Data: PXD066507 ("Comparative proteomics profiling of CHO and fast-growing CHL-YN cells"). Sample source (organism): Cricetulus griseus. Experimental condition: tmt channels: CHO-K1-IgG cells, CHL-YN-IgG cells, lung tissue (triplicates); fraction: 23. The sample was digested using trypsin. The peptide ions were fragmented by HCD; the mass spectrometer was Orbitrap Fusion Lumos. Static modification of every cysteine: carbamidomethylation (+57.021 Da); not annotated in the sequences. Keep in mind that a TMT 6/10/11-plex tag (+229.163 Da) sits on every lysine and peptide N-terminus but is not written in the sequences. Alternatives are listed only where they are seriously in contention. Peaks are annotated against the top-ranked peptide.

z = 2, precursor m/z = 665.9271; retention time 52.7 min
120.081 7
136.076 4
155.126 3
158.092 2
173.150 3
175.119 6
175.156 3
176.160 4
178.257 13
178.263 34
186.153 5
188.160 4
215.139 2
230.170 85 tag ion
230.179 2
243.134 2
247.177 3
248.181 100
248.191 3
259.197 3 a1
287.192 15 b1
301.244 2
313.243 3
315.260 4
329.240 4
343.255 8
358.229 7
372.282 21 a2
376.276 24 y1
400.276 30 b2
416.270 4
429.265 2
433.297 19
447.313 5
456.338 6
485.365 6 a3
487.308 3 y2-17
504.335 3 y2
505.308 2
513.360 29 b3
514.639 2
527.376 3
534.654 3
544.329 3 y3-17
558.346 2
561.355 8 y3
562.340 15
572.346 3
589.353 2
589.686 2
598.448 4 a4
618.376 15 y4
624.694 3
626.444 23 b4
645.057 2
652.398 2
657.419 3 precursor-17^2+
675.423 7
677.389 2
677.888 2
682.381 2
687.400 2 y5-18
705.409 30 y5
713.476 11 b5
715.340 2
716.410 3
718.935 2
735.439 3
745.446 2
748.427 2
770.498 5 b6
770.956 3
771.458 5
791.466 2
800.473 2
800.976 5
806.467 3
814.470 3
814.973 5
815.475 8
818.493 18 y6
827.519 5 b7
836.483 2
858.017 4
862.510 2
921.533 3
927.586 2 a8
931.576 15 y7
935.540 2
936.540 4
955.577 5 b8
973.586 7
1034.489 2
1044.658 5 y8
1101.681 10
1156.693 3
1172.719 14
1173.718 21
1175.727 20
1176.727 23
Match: GILLSGGQK 99%
Calculated monoisotopic mass: 1329.8386 Da
Intensity explained: 43%
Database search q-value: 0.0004
Observed mass: 1329.840 Da